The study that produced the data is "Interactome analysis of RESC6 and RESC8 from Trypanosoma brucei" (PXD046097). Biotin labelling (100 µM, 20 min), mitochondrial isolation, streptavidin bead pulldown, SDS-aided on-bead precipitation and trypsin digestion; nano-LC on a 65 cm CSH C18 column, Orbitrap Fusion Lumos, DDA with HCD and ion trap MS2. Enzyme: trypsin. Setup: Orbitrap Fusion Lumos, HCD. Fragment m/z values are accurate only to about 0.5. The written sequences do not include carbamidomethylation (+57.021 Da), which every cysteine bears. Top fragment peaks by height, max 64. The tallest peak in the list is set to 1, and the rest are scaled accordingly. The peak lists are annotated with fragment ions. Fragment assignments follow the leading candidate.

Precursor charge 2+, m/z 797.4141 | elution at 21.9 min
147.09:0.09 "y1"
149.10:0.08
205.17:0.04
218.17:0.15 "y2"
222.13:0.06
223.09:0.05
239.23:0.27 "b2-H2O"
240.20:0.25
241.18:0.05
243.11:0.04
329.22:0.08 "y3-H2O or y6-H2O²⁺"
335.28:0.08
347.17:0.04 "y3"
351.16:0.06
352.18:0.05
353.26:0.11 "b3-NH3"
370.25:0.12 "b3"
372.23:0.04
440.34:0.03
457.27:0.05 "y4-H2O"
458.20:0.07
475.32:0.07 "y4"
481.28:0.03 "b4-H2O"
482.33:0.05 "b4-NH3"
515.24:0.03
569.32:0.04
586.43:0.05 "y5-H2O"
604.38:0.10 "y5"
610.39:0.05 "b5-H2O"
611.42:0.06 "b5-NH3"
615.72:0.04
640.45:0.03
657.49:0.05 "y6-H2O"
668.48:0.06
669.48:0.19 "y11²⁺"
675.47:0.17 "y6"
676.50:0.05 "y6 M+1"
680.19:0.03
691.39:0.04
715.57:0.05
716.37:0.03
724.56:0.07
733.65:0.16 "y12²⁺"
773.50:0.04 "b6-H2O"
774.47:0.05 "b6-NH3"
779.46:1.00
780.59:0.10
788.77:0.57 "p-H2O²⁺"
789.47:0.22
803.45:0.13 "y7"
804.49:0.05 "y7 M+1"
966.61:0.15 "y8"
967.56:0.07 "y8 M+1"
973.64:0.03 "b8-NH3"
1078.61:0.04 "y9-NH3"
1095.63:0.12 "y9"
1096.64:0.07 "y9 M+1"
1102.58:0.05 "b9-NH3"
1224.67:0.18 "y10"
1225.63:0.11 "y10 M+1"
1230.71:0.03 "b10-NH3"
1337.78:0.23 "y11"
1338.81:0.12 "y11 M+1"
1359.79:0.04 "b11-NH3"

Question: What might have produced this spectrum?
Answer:
1) QKLEEYKAEQEAK - 99%

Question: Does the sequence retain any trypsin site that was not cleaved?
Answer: Uncut after K2 and K7; total 2.